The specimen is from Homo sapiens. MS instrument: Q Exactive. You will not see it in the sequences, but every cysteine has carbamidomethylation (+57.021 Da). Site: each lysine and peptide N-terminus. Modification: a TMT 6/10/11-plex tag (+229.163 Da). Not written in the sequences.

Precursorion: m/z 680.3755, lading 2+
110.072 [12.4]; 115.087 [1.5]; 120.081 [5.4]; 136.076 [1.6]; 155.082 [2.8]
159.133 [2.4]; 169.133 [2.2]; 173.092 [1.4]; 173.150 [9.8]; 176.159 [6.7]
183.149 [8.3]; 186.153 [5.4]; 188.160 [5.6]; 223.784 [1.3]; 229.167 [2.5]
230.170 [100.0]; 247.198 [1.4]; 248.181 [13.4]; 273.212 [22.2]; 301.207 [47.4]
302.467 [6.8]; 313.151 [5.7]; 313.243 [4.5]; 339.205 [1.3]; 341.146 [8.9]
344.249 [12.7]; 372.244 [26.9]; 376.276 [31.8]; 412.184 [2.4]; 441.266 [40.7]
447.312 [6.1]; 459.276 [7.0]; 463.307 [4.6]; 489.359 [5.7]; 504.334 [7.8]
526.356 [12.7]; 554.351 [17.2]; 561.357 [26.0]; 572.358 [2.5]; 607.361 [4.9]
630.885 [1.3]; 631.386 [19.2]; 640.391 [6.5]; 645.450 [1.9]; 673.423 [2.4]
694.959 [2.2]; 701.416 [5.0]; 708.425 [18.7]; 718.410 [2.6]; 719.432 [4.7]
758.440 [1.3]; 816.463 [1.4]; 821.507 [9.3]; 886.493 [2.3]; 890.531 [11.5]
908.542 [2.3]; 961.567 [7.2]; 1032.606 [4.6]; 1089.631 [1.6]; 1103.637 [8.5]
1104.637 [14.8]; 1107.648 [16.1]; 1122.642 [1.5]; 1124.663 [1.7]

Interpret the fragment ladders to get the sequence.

The neutral mass calculated from the precursor m/z 680.3755 and charge 2+ is 1358.736 Da.

With water plus a proton (19.018) as the starting point, the y ladder from the C-terminus reads:
y1 376.276: +357.258 = K(+229.16)
y2 447.312: +71.036 = A
y3 504.334: +57.022 = G
y4 561.357: +57.023 = G
y5 708.425: +147.068 = F
y6 821.507: +113.082 = L/I
From the last y ion to the whole peptide (MH+): 538.24 = an unassigned stretch

b series | from N-terminus | start H+ (1.007):
b1 301.207: +300.200 = A with the terminal +229.16
b2 372.244: +71.037 = A

The complement of y 821.507 lies 167.00 from b 372.244: S(+79.97)

The matching sequence is AAS(+79.97)IFGGAK, which has a calculated mass of 1358.736 Da. Note that the steps do not separate L from I.

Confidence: secure
Annotation:
230.170  intact tag
301.207  b1
441.266  b3-98
376.276  y1
372.244  b2
561.357  y4
273.212  a1
631.386  p-98(2+)
708.425  y5
554.351  b4-98
344.249  a2
890.531  y7-98
821.507  y6
504.334  y3
961.567  y8-98
447.312  y2
120.081  immonium F
701.416  b5-98
886.493  b8-98
758.440  b6-98